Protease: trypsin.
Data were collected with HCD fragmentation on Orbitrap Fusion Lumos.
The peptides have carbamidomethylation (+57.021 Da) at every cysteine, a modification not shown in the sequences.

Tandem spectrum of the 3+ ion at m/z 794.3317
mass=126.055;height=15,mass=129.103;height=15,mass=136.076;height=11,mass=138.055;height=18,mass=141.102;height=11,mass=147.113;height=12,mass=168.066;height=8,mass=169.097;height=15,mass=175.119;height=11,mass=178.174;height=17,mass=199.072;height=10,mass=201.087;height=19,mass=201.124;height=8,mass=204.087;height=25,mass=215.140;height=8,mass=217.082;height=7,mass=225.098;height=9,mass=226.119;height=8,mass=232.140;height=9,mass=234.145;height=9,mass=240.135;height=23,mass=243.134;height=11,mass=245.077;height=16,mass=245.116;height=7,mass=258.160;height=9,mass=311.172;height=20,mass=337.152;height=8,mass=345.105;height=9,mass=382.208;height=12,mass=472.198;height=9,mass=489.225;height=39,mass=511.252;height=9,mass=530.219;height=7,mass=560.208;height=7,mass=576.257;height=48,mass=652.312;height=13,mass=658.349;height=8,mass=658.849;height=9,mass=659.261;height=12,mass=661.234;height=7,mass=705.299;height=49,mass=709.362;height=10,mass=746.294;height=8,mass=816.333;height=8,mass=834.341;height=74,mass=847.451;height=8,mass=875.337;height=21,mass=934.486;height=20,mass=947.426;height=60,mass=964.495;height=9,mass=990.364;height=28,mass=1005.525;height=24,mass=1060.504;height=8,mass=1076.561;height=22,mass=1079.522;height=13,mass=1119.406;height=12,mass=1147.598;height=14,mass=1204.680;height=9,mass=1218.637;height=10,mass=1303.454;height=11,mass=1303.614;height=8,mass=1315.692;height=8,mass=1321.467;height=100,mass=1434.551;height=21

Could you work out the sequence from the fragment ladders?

For the precursor at m/z 794.3317 in charge state 3+, the neutral mass is 2379.973 Da.

We read the y series from the C-terminus, starting from water plus a proton (19.018):
y1 175.119: +156.101 = R
y2 232.140: +57.021 = G
y4 489.225: +257.085 = a gap that may be C(+57.02) + P, or E + Q (this step gives no order)
y5 576.257: +87.032 = S
y6 705.299: +129.042 = E
y7 834.341: +129.042 = E
y8 947.426: +113.085 = L/I
y9 1060.504: +113.078 = L/I
Difference between MH+ and the last y ion: 1320.48 = residues left unassigned

The b ions, taken from the N-terminus, build up from a proton (1.007):
b 530.219: +529.212 = residues left unassigned
b 659.261: +129.042 = E
b 746.294: +87.033 = S
b 875.337: +129.043 = E
b 990.364: +115.027 = D
b 1119.406: +129.042 = E
b 1321.467: +202.061 = a gap that may be A + M, or D + S (this step gives no order)
b 1434.551: +113.084 = L/I

Sequence with mass gaps: [529.212 Da]ESEDE[202.061 Da]LLEES[257.085 Da]GR. Leu and Ile weigh the same, so both are written L.

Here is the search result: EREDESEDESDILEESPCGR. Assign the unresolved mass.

529.212 Da is ERED, whose residues add up to 529.213.
202.061 Da is SD, whose residues add up to 202.059.
257.085 Da is PC[+57.0215], whose residues add up to 257.083.
Total: 2379.961 Da calculated, 2379.973 Da from the precursor.

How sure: confident
Peak assignments: 175.12: y1, 199.07: internal ES-H2O, 215.14: internal LE-CO, 217.08: internal ES, 232.14: y2, 243.13: internal LE, 245.08: internal ED, 245.12: y4²⁺, 472.20: y4-NH3, 489.23: y4, 530.22: b4, 560.21: b9²⁺, 576.26: y5, 659.26: b5, 661.23: b11²⁺, 705.30: y6, 746.29: b6, 816.33: y7-H2O, 834.34: y7, 875.34: b7, 947.43: y8, 990.36: b8, 1060.50: y9, 1119.41: b9, 1303.45: b11-H2O, 1321.47: b11, 1434.55: b12